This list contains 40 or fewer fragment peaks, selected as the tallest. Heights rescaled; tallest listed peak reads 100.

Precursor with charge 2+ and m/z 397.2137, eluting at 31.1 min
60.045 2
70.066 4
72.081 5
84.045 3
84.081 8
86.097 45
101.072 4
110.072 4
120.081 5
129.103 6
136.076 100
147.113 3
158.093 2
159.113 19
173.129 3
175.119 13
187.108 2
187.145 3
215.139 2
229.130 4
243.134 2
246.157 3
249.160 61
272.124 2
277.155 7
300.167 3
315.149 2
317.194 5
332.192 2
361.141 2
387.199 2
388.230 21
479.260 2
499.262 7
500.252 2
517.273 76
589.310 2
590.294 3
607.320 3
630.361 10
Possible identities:
1. YIEAAAR | 0.99
PTMs: none | Chemical formula: C35H56N10O11 | Explained intensity: 81% | Bond coverage: 6 of 6 | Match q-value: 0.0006 | Observed mass: 792.413 Da | Order not shown by the fragments: none
Interpreted peaks: E-H2O immonium = 84.045 | L/I immonium = 86.097 | Y immonium = 136.076 | y1-NH3+ = 158.093 | y1+ = 175.119 | internal-IE-CO = 215.139 | y2-NH3+ = 229.130 | internal-IE = 243.134 | y2+ = 246.157 | a2+ = 249.160 | internal-EAA = 272.124 | b2+ = 277.155 | y3-NH3+ = 300.167 | y3+ = 317.194 | y4+ = 388.230 | y5-H2O+ = 499.262 | y5-NH3+ = 500.252 | y5+ = 517.273 | y6+ = 630.361

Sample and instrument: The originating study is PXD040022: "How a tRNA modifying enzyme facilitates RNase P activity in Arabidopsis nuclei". Organism: Nicotiana benthamiana. The protease here was trypsin. Spectrometer: Q Exactive.